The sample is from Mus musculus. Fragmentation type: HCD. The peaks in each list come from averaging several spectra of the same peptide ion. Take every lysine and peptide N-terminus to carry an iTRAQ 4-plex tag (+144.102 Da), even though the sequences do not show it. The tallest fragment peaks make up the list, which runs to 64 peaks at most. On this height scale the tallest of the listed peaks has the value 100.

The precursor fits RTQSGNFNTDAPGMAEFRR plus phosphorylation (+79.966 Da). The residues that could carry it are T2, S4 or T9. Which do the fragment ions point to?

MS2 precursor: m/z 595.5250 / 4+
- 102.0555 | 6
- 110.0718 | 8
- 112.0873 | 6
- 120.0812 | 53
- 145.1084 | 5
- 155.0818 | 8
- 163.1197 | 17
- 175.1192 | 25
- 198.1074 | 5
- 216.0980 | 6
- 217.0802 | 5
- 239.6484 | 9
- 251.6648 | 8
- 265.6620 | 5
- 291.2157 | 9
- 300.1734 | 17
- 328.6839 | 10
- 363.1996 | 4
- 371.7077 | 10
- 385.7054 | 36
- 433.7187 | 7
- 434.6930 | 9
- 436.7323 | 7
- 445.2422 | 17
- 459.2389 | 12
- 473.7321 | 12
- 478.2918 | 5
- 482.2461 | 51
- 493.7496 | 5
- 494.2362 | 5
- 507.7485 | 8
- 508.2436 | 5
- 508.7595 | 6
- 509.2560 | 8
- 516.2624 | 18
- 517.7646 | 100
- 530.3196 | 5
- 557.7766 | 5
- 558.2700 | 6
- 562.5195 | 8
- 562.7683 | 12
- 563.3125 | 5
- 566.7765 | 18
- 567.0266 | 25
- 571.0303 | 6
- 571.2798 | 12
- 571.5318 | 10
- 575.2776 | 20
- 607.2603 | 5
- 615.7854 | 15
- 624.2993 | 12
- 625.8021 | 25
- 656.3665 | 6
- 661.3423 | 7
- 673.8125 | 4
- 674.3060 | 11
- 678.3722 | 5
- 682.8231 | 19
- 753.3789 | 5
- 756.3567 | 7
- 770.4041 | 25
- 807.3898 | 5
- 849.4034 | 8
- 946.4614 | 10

The position is S4, as in RTQS(ph)GNFNTDAPGMAEFRR. Placement on S4 fits b3 2+ at 265.6620 and b3 at 530.3196; placement on T2 does not. When tested against b6 2+ at 434.6930, y11 2+ at 625.8021 and y12 2+ at 682.8231, the placement at S4 holds and the placement at T9 does not.

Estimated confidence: 0.99
Annotation:
- y9 2+, 517.7646
- immonium F, 120.0812
- y8 2+, 482.2461
- b6-H3PO4 2+, 385.7054
- y11 2+, 625.8021
- b6-H3PO4, 770.4041
- y1, 175.1192
- y10 2+, 575.2776
- y12 2+, 682.8231
- b8-H3PO4 2+, 516.2624
- b4-H3PO4 2+, 300.1734
- prec-H3PO4 4+ iso1, 571.2798
- y8-NH3 2+, 473.7321
- b7-H3PO4 2+, 459.2389
- b10-H3PO4 2+, 624.2993
- y12-NH3 2+, 674.3060
- y8-NH3, 946.4614
- b5-H3PO4 2+, 328.6839
- prec-H3PO4 4+ iso2, 571.5318
- b6 2+, 434.6930
- y3 2+, 239.6484
- y7-NH3, 849.4034
- internal PG, 155.0818
- y9-NH3 2+, 509.2560
- y5-NH3, 661.3423
- y13 2+, 756.3567
- y7 2+, 433.7187
- immonium R-NH3, 112.0873
- internal NT, 216.0980
- y9-H2O 2+, 508.7595
- prec-H3PO4 4+, 571.0303
- immonium E, 102.0555
- b5-H3PO4, 656.3665
- b3, 530.3196
- b3 2+, 265.6620
- tag ion, 145.1084
- y3, 478.2918
- internal TD, 217.0802
- b9-NH3 2+, 607.2603
- y5, 678.3722
- y12-H2O 2+, 673.8125